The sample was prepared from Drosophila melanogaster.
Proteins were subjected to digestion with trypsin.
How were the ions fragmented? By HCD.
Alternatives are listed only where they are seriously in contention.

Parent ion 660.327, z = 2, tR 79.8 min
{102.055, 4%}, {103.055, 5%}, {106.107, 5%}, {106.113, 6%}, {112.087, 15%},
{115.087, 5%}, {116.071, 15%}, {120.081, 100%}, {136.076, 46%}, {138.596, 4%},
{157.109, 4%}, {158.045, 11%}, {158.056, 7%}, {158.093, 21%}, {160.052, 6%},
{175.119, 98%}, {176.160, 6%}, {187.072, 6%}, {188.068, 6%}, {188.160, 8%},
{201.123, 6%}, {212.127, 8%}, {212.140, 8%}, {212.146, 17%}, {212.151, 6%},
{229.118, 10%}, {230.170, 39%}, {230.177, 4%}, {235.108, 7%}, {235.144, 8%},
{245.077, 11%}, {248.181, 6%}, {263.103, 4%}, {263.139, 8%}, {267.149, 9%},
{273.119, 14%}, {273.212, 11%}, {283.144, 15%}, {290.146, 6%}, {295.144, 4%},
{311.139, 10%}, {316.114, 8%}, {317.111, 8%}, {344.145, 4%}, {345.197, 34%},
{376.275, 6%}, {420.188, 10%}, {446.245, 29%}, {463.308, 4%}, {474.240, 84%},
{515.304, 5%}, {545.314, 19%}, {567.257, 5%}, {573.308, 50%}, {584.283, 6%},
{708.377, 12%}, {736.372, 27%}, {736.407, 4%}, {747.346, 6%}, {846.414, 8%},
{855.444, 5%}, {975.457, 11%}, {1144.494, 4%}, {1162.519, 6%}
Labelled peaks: y1 +R 175.12; y2 +D 290.15; y4 +FF 584.28; y5 +Y 747.35; y6 +V 846.41; y7 +E 975.46; b1 +[+229.1629]-D 345.20; b2 +E 474.24; b3 +V 573.31; b4 +Y 736.37; y1-18 157.11; y1-17 158.09; y2-17 273.12; y3-17 420.19; y4-17 567.26; a2 446.25; a3 545.31; a4 708.38; int(EV-28) 201.12; int(EV) 229.12; int(FD-28) 235.11; int(VY-28) 235.14; int(FD) 263.10; int(VY) 263.14; int(FF-28) 267.15; int(YF-28) 283.14; int(FF) 295.14; int(YF) 311.14; Imm-E 102.06; Imm-R-17 112.09; Imm-F 120.08; Imm-Y 136.08; cleaved tag 230.17
Match: [+229.1629]-DEVYFFDR
Match confidence: very high, 99%
Alternatives: -
Chemical formula: C59[13C]4H87N12[15N]O18 | Protein match: mRNA-capping enzyme (mRNA-cap, Q9VY44) | Position in protein: 343-350 | Measured neutral mass: 1318.639 Da